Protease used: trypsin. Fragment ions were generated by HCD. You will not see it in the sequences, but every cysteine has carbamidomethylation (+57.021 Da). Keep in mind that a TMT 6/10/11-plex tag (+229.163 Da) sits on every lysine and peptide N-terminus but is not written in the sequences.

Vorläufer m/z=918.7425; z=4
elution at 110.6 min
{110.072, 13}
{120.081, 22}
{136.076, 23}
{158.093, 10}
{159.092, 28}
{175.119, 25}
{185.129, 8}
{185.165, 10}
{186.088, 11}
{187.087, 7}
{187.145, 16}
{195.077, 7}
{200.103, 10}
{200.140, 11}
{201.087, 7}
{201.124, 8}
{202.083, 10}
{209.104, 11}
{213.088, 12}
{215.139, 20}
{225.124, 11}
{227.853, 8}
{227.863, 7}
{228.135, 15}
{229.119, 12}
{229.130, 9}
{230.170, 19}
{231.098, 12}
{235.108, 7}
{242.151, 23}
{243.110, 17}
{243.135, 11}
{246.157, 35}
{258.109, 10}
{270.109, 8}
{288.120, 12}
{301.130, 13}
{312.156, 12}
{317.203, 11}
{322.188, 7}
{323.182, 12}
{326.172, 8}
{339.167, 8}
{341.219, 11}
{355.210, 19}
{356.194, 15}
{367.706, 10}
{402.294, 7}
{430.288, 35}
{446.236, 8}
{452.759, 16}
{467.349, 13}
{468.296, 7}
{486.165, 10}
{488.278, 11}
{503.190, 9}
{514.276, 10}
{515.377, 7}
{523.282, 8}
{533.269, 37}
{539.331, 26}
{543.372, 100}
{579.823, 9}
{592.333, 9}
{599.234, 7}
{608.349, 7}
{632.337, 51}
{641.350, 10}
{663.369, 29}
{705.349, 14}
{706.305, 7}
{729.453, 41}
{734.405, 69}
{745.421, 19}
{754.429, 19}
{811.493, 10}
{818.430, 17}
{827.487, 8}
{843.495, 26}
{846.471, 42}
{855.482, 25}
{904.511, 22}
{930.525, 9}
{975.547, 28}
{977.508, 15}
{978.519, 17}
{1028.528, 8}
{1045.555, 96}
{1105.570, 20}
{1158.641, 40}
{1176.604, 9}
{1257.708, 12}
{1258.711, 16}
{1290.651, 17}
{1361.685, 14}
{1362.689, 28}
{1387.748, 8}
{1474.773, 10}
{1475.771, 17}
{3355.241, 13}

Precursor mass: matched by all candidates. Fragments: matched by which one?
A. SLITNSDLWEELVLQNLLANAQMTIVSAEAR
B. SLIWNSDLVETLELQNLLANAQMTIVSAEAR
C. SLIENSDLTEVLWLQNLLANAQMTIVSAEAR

SLIWNSDLVETLELQNLLANAQMTIVSAEAR, labeled B. In terms of matched b and y ions, the counts are 16 for A, 22 for B and 16 for C.

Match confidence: 0.99
Annotation:
y1+	175.119
y2+	246.157
y4+	446.236
y5+	533.269
y6+	632.337
y7+	745.421
y8+	846.471
y9+	977.508
y10+	1105.570
y11+	1176.604
y12+	1290.651
y13+	1361.685
y14+	1474.773
b1+	317.203
b2+	430.288
b3+	543.372
b4+	729.453
b5+	843.495
b6+	930.525
b7+	1045.555
b8+	1158.641
b9+	1257.708
y1-NH3+	158.093
y2-NH3+	229.130
b7-NH3+	1028.528
a2+	402.294
a3+	515.377
internal LA	185.129
internal AN	186.088
internal TL-CO	187.145
internal AQ	200.103
internal NL-CO	200.140
internal AE	201.087
internal DL-CO	201.124
internal NS	202.083
internal ET-H2O	213.088
internal TL	215.139
internal LE-H2O	225.124
internal NL	228.135
internal DL	229.119
internal ET	231.098
internal LQ	242.151
internal QN	243.110
internal LE	243.135
internal SAE-H2O	270.109
internal SAE	288.120
internal WN	301.130
internal NLL	341.219
internal LQN	356.194
internal WNSD	503.190
immonium W	159.092
whole tag	230.170
y9+ isotope	978.519
b9+ isotope	1258.711
y14+ isotope	1475.771